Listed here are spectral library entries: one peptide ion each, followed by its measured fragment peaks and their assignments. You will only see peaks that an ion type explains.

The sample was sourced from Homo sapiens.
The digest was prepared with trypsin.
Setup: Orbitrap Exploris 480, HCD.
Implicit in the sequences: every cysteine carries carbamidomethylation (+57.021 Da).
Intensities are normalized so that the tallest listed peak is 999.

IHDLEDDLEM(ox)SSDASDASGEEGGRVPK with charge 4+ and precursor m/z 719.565
(110.071,307) = Imm-H
(129.101,513) = y1-H2O
(130.086,157) = y1-NH3
(147.112,326) = y1
(223.154,148) = a2
(244.164,420) = y2
(251.148,441) = b2
(259.073,119) = EM(ox)-H2O internal
(274.102,133) = SDA internal
(277.085,156) = EM(ox) internal
(366.174,270) = b3
(508.259,121) = y10²⁺
(543.777,173) = y11²⁺
(601.292,126) = y12²⁺
(608.299,197) = b5
(613.377,253) = y6
(644.807,278) = y13²⁺
(680.327,331) = y14²⁺
(723.332,119) = b6
(737.838,303) = y15²⁺
(742.422,232) = y7
(781.353,391) = y16²⁺
(815.867,152) = y17-H2O²⁺
(820.348,124) = b7-H2O
(824.869,534) = y17²⁺
(838.351,999) = b7
(898.389,263) = y18²⁺
(923.440,124) = a8
(928.473,288) = y9
(951.437,521) = b8
(1015.508,290) = y10
(1080.477,360) = b9
(1086.551,199) = y11
Reliability: 0.99

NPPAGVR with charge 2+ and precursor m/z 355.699
(129.065,98) = AG internal
(141.101,56) = PA-CO internal
(158.091,75) = y1-NH3
(169.097,47) = PA internal
(175.118,347) = y1
(184.107,216) = a2
(195.076,53) = b2-NH3
(212.102,71) = b2
(250.152,317) = y5²⁺
(298.678,164) = y6²⁺
(331.207,144) = y3
(402.243,333) = y4
(482.272,54) = y5-NH3
(499.295,999) = y5
Reliability: 0.95